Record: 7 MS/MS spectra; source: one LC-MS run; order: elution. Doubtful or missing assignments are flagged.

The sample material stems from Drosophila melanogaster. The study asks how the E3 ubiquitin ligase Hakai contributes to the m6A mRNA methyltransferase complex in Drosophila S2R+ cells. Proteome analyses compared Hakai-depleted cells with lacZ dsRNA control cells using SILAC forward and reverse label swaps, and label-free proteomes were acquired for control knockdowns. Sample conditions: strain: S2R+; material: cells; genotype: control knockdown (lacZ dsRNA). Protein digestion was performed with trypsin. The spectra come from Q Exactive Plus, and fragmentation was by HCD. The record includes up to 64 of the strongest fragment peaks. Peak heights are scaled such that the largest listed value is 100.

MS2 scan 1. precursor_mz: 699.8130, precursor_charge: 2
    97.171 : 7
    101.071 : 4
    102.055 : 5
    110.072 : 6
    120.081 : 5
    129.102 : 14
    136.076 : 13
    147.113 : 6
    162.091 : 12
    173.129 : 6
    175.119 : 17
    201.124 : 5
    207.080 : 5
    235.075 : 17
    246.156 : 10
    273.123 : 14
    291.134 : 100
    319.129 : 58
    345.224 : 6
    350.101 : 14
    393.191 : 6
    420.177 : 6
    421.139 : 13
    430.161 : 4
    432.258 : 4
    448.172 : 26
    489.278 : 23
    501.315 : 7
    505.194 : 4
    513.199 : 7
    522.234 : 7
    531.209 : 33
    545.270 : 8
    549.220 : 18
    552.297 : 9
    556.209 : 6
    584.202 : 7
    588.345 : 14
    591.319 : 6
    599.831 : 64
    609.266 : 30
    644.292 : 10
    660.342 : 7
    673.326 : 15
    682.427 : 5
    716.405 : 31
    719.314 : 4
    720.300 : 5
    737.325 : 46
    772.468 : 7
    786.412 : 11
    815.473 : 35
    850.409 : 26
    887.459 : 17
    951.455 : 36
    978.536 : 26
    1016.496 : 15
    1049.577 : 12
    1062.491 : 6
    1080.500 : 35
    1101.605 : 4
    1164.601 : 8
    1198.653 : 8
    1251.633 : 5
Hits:
#1 (+26.02)-EYETLQSEM(+15.99)AR - 0.90
PTMs: an acetaldehyde adduct on the N-terminus and oxidation on M9; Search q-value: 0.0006; Protein's organism: Drosophila melanogaster
Peak labels:
    97.171 : 7 (?)
    101.071 : 4 (Q immonium)
    102.055 : 5 (E immonium)
    110.072 : 6 (?)
    120.081 : 5 (?)
    129.102 : 14 (?)
    136.076 : 13 (Y immonium)
    147.113 : 6 (?)
    162.091 : 12 (?)
    173.129 : 6 (?)
    175.119 : 17 (y1)
    201.124 : 5 (?)
    207.080 : 5 (?)
    235.075 : 17 (?)
    246.156 : 10 (y2)
    273.123 : 14 (?)
    291.134 : 100 (a2)
    319.129 : 58 (b2)
    345.224 : 6 (?)
    350.101 : 14 (?)
    393.191 : 6 (y3)
    420.177 : 6 (a3)
    421.139 : 13 (?)
    430.161 : 4 (b3-H2O)
    432.258 : 4 (?)
    448.172 : 26 (b3)
    489.278 : 23 (?)
    501.315 : 7 (?)
    505.194 : 4 (?)
    513.199 : 7 (?)
    522.234 : 7 (y4)
    531.209 : 33 (b4-H2O)
    545.270 : 8 (y5-CH4SO)
    549.220 : 18 (b4)
    552.297 : 9 (?)
    556.209 : 6 (?)
    584.202 : 7 (?)
    588.345 : 14 (?)
    591.319 : 6 (?)
    599.831 : 64 (?)
    609.266 : 30 (y5)
    644.292 : 10 (b5-H2O)
    660.342 : 7 (?)
    673.326 : 15 (y6-CH4SO)
    682.427 : 5 (?)
    716.405 : 31 (?)
    719.314 : 4 (y6-H2O)
    720.300 : 5 (y6-NH3)
    737.325 : 46 (y6)
    772.468 : 7 (?)
    786.412 : 11 (y7-CH4SO)
    815.473 : 35 (?)
    850.409 : 26 (y7)
    887.459 : 17 (y8-CH4SO)
    951.455 : 36 (y8)
    978.536 : 26 (?)
    1016.496 : 15 (y9-CH4SO)
    1049.577 : 12 (?)
    1062.491 : 6 (y9-H2O)
    1080.500 : 35 (y9)
    1101.605 : 4 (?)
    1164.601 : 8 (?)
    1198.653 : 8 (?)
    1251.633 : 5 (?)

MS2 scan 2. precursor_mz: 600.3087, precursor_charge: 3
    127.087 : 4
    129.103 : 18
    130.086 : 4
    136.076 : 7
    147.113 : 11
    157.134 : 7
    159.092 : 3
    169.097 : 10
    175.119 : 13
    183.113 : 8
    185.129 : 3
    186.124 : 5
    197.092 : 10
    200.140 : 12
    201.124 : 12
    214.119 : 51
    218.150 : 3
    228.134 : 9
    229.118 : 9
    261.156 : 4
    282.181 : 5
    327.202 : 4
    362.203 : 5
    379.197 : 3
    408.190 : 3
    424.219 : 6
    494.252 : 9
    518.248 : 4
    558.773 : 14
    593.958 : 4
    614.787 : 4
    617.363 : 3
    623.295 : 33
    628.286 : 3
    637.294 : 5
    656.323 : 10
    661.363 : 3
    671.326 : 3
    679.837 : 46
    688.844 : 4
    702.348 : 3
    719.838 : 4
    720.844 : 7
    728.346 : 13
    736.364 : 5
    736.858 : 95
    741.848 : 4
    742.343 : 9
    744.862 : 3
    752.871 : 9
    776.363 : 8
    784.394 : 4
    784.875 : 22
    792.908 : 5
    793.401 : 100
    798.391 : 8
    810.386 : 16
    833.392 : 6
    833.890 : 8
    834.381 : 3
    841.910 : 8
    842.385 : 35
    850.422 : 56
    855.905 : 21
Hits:
#1 VNINIEEREGQN(+0.98)NIR - 0.40
#2 VNINIEEREGQ(+0.98)NNIR - 0.40
#3 VNINIEEREGQNN(+0.98)IR - 0.15
The fragments leave the site open.
Protein's organism: Drosophila melanogaster
Peak labels, assuming the first:
    127.087 : 4 (?)
    129.103 : 18 (?)
    130.086 : 4 (?)
    136.076 : 7 (?)
    147.113 : 11 (?)
    157.134 : 7 (?)
    159.092 : 3 (?)
    169.097 : 10 (?)
    175.119 : 13 (y1)
    183.113 : 8 (?)
    185.129 : 3 (?)
    186.124 : 5 (a2)
    197.092 : 10 (b2-NH3)
    200.140 : 12 (NI-CO internal)
    201.124 : 12 (?)
    214.119 : 51 (b2)
    218.150 : 3 (?)
    228.134 : 9 (NI internal)
    229.118 : 9 (?)
    261.156 : 4 (?)
    282.181 : 5 (?)
    327.202 : 4 (b3)
    362.203 : 5 (?)
    379.197 : 3 (?)
    408.190 : 3 (?)
    424.219 : 6 (b4-NH3)
    494.252 : 9 (y8++)
    518.248 : 4 (?)
    558.773 : 14 (y9++)
    593.958 : 4 (?)
    614.787 : 4 (y10-NH3++)
    617.363 : 3 (?)
    623.295 : 33 (y10++)
    628.286 : 3 (?)
    637.294 : 5 (?)
    656.323 : 10 (?)
    661.363 : 3 (?)
    671.326 : 3 (y11-NH3++)
    679.837 : 46 (y11++)
    688.844 : 4 (?)
    702.348 : 3 (y6)
    719.838 : 4 (?)
    720.844 : 7 (?)
    728.346 : 13 (y12-NH3++)
    736.364 : 5 (?)
    736.858 : 95 (y12++)
    741.848 : 4 (?)
    742.343 : 9 (?)
    744.862 : 3 (?)
    752.871 : 9 (?)
    776.363 : 8 (?)
    784.394 : 4 (y13-H2O++)
    784.875 : 22 (?)
    792.908 : 5 (?)
    793.401 : 100 (y13++)
    798.391 : 8 (?)
    810.386 : 16 (?)
    833.392 : 6 (?)
    833.890 : 8 (?)
    834.381 : 3 (?)
    841.910 : 8 (y14-NH3++)
    842.385 : 35 (?)
    850.422 : 56 (y14++)
    855.905 : 21 (?)

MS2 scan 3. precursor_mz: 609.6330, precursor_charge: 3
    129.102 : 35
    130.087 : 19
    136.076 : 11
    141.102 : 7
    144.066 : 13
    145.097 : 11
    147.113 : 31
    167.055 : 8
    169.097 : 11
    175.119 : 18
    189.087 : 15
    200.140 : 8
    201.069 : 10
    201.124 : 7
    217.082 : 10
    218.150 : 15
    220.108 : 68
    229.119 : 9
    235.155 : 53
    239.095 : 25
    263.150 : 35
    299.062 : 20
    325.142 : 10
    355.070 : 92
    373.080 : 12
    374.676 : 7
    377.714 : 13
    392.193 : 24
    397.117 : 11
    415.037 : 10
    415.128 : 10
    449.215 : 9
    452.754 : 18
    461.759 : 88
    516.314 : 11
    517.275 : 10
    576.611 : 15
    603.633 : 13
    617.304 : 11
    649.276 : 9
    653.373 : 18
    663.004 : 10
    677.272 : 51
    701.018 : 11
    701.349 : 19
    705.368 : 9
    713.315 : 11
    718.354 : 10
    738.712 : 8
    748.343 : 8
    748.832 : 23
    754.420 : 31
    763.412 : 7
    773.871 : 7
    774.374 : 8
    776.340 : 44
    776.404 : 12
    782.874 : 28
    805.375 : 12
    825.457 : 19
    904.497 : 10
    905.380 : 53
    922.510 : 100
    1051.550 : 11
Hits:
#1 (+26.02)-VHEGC(+125.05)VEPATHNALAK - 0.85
PTMs: an acetaldehyde adduct on the N-terminus and N-ethylmaleimide on C5; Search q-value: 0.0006; Protein's organism: Drosophila melanogaster
Peak labels:
    129.102 : 35 (y1-H2O)
    130.087 : 19 (y1-NH3)
    136.076 : 11 (?)
    141.102 : 7 (PA-CO internal)
    144.066 : 13 (?)
    145.097 : 11 (?)
    147.113 : 31 (y1)
    167.055 : 8 (?)
    169.097 : 11 (PA internal)
    175.119 : 18 (?)
    189.087 : 15 (?)
    200.140 : 8 (y2-H2O)
    201.069 : 10 (?)
    201.124 : 7 (y2-NH3)
    217.082 : 10 (?)
    218.150 : 15 (y2)
    220.108 : 68 (?)
    229.119 : 9 (VE internal)
    235.155 : 53 (a2)
    239.095 : 25 (?)
    263.150 : 35 (b2)
    299.062 : 20 (?)
    325.142 : 10 (?)
    355.070 : 92 (?)
    373.080 : 12 (?)
    374.676 : 7 (?)
    377.714 : 13 (y7++)
    392.193 : 24 (b3)
    397.117 : 11 (EGC(+125.05)-H2O internal)
    415.037 : 10 (?)
    415.128 : 10 (EGC(+125.05) internal)
    449.215 : 9 (b4)
    452.754 : 18 (y9-H2O++)
    461.759 : 88 (y9++)
    516.314 : 11 (y5)
    517.275 : 10 (y10-H2O++)
    576.611 : 15 (?)
    603.633 : 13 (precursor-H2O+++)
    617.304 : 11 (?)
    649.276 : 9 (a5)
    653.373 : 18 (y6)
    663.004 : 10 (?)
    677.272 : 51 (b5)
    701.018 : 11 (?)
    701.349 : 19 (?)
    705.368 : 9 (?)
    713.315 : 11 (b12++)
    718.354 : 10 (y13++)
    738.712 : 8 (?)
    748.343 : 8 (a6)
    748.832 : 23 (b13++)
    754.420 : 31 (y7)
    763.412 : 7 (?)
    773.871 : 7 (y14-H2O++)
    774.374 : 8 (y14-H2O++ 13C)
    776.340 : 44 (b6)
    776.404 : 12 (?)
    782.874 : 28 (y14++)
    805.375 : 12 (b14++)
    825.457 : 19 (y8)
    904.497 : 10 (y9-H2O)
    905.380 : 53 (b7)
    922.510 : 100 (y9)
    1051.550 : 11 (y10)

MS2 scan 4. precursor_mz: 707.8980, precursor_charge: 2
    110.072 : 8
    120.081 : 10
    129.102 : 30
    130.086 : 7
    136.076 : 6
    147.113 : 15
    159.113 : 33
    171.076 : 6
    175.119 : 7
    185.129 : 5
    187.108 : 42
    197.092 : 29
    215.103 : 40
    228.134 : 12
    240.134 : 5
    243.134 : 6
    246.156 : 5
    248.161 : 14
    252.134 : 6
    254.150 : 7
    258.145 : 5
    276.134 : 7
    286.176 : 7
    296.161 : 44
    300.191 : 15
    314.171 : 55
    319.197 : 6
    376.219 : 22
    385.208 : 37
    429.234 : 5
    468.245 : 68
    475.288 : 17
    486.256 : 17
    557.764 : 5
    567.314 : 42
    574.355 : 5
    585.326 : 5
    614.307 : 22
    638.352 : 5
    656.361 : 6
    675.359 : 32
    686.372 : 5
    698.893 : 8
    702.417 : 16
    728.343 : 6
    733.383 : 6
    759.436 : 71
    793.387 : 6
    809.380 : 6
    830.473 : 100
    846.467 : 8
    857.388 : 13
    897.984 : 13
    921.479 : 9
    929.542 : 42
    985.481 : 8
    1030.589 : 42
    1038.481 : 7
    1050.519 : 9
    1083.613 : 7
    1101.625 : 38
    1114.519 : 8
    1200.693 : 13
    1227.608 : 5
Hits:
#1 (+26.02)-TSVATVAGGAVVGATK - 0.85
PTMs: an acetaldehyde adduct on the N-terminus; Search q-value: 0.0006; Protein's organism: Drosophila melanogaster
Peak labels:
    110.072 : 8 (?)
    120.081 : 10 (?)
    129.102 : 30 (y1-H2O)
    130.086 : 7 (y1-NH3)
    136.076 : 6 (?)
    147.113 : 15 (y1)
    159.113 : 33 (?)
    171.076 : 6 (?)
    175.119 : 7 (?)
    185.129 : 5 (?)
    187.108 : 42 (a2)
    197.092 : 29 (b2-H2O)
    215.103 : 40 (b2)
    228.134 : 12 (VAG internal)
    240.134 : 5 (SVA-H2O internal)
    243.134 : 6 (?)
    246.156 : 5 (?)
    248.161 : 14 (y2)
    252.134 : 6 (?)
    254.150 : 7 (?)
    258.145 : 5 (SVA internal)
    276.134 : 7 (?)
    286.176 : 7 (a3)
    296.161 : 44 (b3-H2O)
    300.191 : 15 (?)
    314.171 : 55 (b3)
    319.197 : 6 (y3)
    376.219 : 22 (y4)
    385.208 : 37 (b4)
    429.234 : 5 (?)
    468.245 : 68 (b5-H2O)
    475.288 : 17 (y5)
    486.256 : 17 (b5)
    557.764 : 5 (?)
    567.314 : 42 (b6-H2O)
    574.355 : 5 (y6)
    585.326 : 5 (b6)
    614.307 : 22 (?)
    638.352 : 5 (b7-H2O)
    656.361 : 6 (b7)
    675.359 : 32 (?)
    686.372 : 5 (?)
    698.893 : 8 (precursor-H2O++)
    702.417 : 16 (y8)
    728.343 : 6 (?)
    733.383 : 6 (?)
    759.436 : 71 (y9)
    793.387 : 6 (?)
    809.380 : 6 (?)
    830.473 : 100 (y10)
    846.467 : 8 (?)
    857.388 : 13 (?)
    897.984 : 13 (?)
    921.479 : 9 (?)
    929.542 : 42 (y11)
    985.481 : 8 (?)
    1030.589 : 42 (y12)
    1038.481 : 7 (?)
    1050.519 : 9 (?)
    1083.613 : 7 (y13-H2O)
    1101.625 : 38 (y13)
    1114.519 : 8 (?)
    1200.693 : 13 (y14)
    1227.608 : 5 (?)

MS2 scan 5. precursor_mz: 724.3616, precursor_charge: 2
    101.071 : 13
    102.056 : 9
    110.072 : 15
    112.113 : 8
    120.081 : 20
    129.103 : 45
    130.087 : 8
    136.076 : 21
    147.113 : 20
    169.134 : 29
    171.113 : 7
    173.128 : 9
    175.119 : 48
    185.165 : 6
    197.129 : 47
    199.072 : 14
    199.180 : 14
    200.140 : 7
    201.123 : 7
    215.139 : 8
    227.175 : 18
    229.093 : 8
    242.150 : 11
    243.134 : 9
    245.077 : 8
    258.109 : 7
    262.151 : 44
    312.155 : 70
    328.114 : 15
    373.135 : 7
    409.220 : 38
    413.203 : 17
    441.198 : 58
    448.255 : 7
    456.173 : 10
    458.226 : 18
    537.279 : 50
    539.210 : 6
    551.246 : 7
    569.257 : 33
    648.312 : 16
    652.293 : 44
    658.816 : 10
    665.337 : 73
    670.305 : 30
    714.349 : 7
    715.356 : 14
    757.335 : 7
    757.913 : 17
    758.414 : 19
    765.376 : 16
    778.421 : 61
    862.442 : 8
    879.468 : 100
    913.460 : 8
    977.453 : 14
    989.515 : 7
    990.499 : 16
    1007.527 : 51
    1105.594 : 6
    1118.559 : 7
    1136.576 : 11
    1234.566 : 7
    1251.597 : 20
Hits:
#1 (+26.02)-LGDEQTLQQFSR - 0.90
PTMs: an acetaldehyde adduct on the N-terminus; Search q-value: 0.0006; Protein's organism: Drosophila melanogaster
Peak labels:
    101.071 : 13 (Q immonium)
    102.056 : 9 (E immonium)
    110.072 : 15 (?)
    112.113 : 8 (a1)
    120.081 : 20 (F immonium)
    129.103 : 45 (?)
    130.087 : 8 (?)
    136.076 : 21 (?)
    147.113 : 20 (?)
    169.134 : 29 (a2)
    171.113 : 7 (?)
    173.128 : 9 (?)
    175.119 : 48 (y1)
    185.165 : 6 (?)
    197.129 : 47 (b2)
    199.072 : 14 (?)
    199.180 : 14 (?)
    200.140 : 7 (?)
    201.123 : 7 (?)
    215.139 : 8 (TL internal)
    227.175 : 18 (?)
    229.093 : 8 (?)
    242.150 : 11 (LQ internal)
    243.134 : 9 (?)
    245.077 : 8 (DE internal)
    258.109 : 7 (EQ internal)
    262.151 : 44 (y2)
    312.155 : 70 (b3)
    328.114 : 15 (?)
    373.135 : 7 (DEQ internal)
    409.220 : 38 (y3)
    413.203 : 17 (a4)
    441.198 : 58 (b4)
    448.255 : 7 (?)
    456.173 : 10 (?)
    458.226 : 18 (?)
    537.279 : 50 (y4)
    539.210 : 6 (?)
    551.246 : 7 (b5-H2O)
    569.257 : 33 (b5)
    648.312 : 16 (y5-NH3)
    652.293 : 44 (b6-H2O)
    658.816 : 10 (?)
    665.337 : 73 (y5)
    670.305 : 30 (b6)
    714.349 : 7 (?)
    715.356 : 14 (precursor-H2O++)
    757.335 : 7 (?)
    757.913 : 17 (?)
    758.414 : 19 (?)
    765.376 : 16 (b7-H2O)
    778.421 : 61 (y6)
    862.442 : 8 (y7-NH3)
    879.468 : 100 (y7)
    913.460 : 8 (?)
    977.453 : 14 (?)
    989.515 : 7 (y8-H2O)
    990.499 : 16 (y8-NH3)
    1007.527 : 51 (y8)
    1105.594 : 6 (?)
    1118.559 : 7 (y9-H2O)
    1136.576 : 11 (y9)
    1234.566 : 7 (y10-NH3)
    1251.597 : 20 (y10)

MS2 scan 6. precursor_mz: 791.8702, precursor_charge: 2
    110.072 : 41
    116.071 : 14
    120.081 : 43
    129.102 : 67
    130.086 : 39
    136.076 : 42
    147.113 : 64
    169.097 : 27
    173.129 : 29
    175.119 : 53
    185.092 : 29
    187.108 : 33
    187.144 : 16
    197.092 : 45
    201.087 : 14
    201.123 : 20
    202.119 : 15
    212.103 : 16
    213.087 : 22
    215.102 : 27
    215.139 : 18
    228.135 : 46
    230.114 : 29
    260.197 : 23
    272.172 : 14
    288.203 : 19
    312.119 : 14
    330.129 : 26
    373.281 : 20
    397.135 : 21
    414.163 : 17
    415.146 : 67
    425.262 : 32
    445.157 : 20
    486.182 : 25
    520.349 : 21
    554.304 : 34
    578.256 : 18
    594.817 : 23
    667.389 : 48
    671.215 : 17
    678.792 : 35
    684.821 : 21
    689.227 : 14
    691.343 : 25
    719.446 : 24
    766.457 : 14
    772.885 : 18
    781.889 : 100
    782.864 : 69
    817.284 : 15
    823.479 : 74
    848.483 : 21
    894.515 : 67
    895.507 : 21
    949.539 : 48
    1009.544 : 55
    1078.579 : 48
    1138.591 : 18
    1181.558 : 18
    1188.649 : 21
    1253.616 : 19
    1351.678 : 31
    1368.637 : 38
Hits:
#1 (+42.01)-TADDEDAGVLEHLR - 0.75
Peak labels:
    110.072 : 41 (H immonium)
    116.071 : 14 (a1)
    120.081 : 43 (?)
    129.102 : 67 (?)
    130.086 : 39 (?)
    136.076 : 42 (?)
    147.113 : 64 (?)
    169.097 : 27 (?)
    173.129 : 29 (?)
    175.119 : 53 (y1)
    185.092 : 29 (?)
    187.108 : 33 (a2)
    187.144 : 16 (?)
    197.092 : 45 (b2-H2O)
    201.087 : 14 (?)
    201.123 : 20 (?)
    202.119 : 15 (?)
    212.103 : 16 (?)
    213.087 : 22 (?)
    215.102 : 27 (b2)
    215.139 : 18 (?)
    228.135 : 46 (AGV internal)
    230.114 : 29 (?)
    260.197 : 23 (?)
    272.172 : 14 (?)
    288.203 : 19 (y2)
    312.119 : 14 (b3-H2O)
    330.129 : 26 (b3)
    373.281 : 20 (?)
    397.135 : 21 (?)
    414.163 : 17 (?)
    415.146 : 67 (?)
    425.262 : 32 (y3)
    445.157 : 20 (b4)
    486.182 : 25 (?)
    520.349 : 21 (?)
    554.304 : 34 (y4)
    578.256 : 18 (?)
    594.817 : 23 (?)
    667.389 : 48 (y5)
    671.215 : 17 (b6-H2O)
    678.792 : 35 (?)
    684.821 : 21 (y12++)
    689.227 : 14 (b6)
    691.343 : 25 (?)
    719.446 : 24 (?)
    766.457 : 14 (y6)
    772.885 : 18 (?)
    781.889 : 100 (?)
    782.864 : 69 (precursor-H2O++)
    817.284 : 15 (b8)
    823.479 : 74 (y7)
    848.483 : 21 (?)
    894.515 : 67 (y8)
    895.507 : 21 (?)
    949.539 : 48 (?)
    1009.544 : 55 (y9)
    1078.579 : 48 (?)
    1138.591 : 18 (y10)
    1181.558 : 18 (?)
    1188.649 : 21 (?)
    1253.616 : 19 (y11)
    1351.678 : 31 (?)
    1368.637 : 38 (y12)

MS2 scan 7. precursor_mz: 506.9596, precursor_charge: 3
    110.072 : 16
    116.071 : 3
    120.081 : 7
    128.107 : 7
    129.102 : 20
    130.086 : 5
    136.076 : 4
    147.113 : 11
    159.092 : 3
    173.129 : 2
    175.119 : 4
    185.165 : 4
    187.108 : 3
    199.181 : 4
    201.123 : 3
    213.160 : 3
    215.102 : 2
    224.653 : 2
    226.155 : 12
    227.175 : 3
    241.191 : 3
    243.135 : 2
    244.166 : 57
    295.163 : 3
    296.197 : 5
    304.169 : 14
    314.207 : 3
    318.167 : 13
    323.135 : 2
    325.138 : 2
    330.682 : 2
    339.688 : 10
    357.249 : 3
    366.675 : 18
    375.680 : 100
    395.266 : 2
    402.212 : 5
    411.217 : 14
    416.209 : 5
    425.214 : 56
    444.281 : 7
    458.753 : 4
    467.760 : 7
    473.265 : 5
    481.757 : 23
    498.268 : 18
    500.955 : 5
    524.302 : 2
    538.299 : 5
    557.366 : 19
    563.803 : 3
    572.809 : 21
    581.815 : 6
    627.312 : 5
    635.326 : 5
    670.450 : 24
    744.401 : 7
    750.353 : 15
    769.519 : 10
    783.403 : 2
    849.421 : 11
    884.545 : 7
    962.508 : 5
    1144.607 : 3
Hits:
#1 (+42.01)-LRADHDVIISLPK - 0.80
Peak labels:
    110.072 : 16 (H immonium)
    116.071 : 3 (?)
    120.081 : 7 (?)
    128.107 : 7 (a1)
    129.102 : 20 (y1-H2O)
    130.086 : 5 (y1-NH3)
    136.076 : 4 (?)
    147.113 : 11 (y1)
    159.092 : 3 (?)
    173.129 : 2 (IS-CO internal)
    175.119 : 4 (?)
    185.165 : 4 (VI-CO internal)
    187.108 : 3 (DV-CO internal)
    199.181 : 4 (II-CO internal)
    201.123 : 3 (IS internal)
    213.160 : 3 (VI internal)
    215.102 : 2 (DV internal)
    224.653 : 2 (?)
    226.155 : 12 (y2-H2O)
    227.175 : 3 (II internal)
    241.191 : 3 (?)
    243.135 : 2 (?)
    244.166 : 57 (y2)
    295.163 : 3 (?)
    296.197 : 5 (IIS-H2O internal)
    304.169 : 14 (?)
    314.207 : 3 (IIS internal)
    318.167 : 13 (b5++)
    323.135 : 2 (?)
    325.138 : 2 (?)
    330.682 : 2 (?)
    339.688 : 10 (?)
    357.249 : 3 (y3)
    366.675 : 18 (b6-H2O++)
    375.680 : 100 (b6++)
    395.266 : 2 (?)
    402.212 : 5 (?)
    411.217 : 14 (?)
    416.209 : 5 (b7-H2O++)
    425.214 : 56 (b7++)
    444.281 : 7 (y4)
    458.753 : 4 (?)
    467.760 : 7 (?)
    473.265 : 5 (?)
    481.757 : 23 (b8++)
    498.268 : 18 (b4)
    500.955 : 5 (precursor-H2O+++)
    524.302 : 2 (?)
    538.299 : 5 (b9++)
    557.366 : 19 (y5)
    563.803 : 3 (?)
    572.809 : 21 (b10-H2O++)
    581.815 : 6 (b10++)
    627.312 : 5 (?)
    635.326 : 5 (b5)
    670.450 : 24 (y6)
    744.401 : 7 (?)
    750.353 : 15 (b6)
    769.519 : 10 (y7)
    783.403 : 2 (?)
    849.421 : 11 (b7)
    884.545 : 7 (y8)
    962.508 : 5 (b8)
    1144.607 : 3 (b10-H2O)